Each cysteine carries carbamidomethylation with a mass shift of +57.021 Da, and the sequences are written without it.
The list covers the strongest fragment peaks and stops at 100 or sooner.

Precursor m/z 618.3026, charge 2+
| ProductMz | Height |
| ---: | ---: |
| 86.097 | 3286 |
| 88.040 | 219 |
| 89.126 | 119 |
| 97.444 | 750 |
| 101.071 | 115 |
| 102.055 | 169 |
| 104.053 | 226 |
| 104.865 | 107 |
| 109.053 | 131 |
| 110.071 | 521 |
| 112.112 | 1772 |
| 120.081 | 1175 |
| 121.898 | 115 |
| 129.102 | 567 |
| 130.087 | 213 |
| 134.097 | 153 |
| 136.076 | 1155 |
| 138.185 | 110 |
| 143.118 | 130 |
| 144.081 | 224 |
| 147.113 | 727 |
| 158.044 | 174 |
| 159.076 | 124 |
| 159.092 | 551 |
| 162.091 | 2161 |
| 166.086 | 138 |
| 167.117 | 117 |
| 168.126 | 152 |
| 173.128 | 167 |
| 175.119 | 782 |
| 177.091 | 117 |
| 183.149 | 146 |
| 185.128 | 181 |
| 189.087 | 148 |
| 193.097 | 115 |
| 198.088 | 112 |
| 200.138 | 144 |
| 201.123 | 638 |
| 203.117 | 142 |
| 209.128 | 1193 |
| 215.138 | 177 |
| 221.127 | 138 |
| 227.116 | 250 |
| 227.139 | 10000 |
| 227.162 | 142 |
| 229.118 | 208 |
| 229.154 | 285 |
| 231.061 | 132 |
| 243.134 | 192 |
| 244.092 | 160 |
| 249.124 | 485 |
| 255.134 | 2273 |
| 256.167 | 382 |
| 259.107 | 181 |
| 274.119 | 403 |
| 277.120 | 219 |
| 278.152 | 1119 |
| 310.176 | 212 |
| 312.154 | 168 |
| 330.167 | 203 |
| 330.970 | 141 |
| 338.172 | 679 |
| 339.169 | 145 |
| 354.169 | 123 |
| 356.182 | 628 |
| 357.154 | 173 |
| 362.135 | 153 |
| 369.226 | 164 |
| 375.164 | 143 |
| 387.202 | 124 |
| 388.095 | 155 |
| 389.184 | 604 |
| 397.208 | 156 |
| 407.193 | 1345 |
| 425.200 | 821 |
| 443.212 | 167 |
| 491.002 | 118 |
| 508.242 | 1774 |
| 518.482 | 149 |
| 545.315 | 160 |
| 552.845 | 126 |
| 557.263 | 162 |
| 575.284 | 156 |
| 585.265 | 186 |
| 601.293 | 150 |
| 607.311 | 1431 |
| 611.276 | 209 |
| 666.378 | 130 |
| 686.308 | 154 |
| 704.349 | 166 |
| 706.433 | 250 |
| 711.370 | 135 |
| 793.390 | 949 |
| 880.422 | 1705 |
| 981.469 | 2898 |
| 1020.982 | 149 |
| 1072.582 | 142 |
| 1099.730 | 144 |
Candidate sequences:
1) [Delta:H(2)C(2)]-DLTSWVTEMK (prob. 85%)
Modified residues: an acetaldehyde adduct on the N-terminus; Calculated mass: 1234.5904 Da; Stretches of unproven order: D1-L2
Fragment annotation: 227.139 is a2, 86.097 is imm. L/I, 981.469 is y8, 255.134 is b2, 508.242 is y4, 880.422 is y7, 607.311 is y5, 407.193 is y3, 278.152 is y2, 793.390 is y6, 425.200 is b4-H2O, 147.113 is y1, 338.172 is b3-H2O, 201.123 is internal VT, 356.182 is b3, 389.184 is y3-H2O, 129.102 is y1-H2O, 159.092 is imm. W, 274.119 is internal SW, 104.053 is imm. M, 88.040 is imm. D, 130.087 is y1-NH3, 611.276 is b5-H2O, 330.167 is internal VTE, 215.138 is internal LT, 357.154 is internal TSW-H2O, 102.055 is imm. E, 312.154 is internal VTE-H2O, 443.212 is b4, 173.128 is internal VT-CO, 362.135 is internal TEM, 189.087 is internal TS, 375.164 is internal TSW, 387.202 is internal WVT

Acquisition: The sample was taken from Mus musculus. Recorded for this sample: material: whole brain lysate immunoprecipitate; treatment: control IgG IP; extract: gel plug in-gel tryptic digest. Proteolysis: trypsin. MS/MS on Q Exactive Plus, fragmentation by HCD.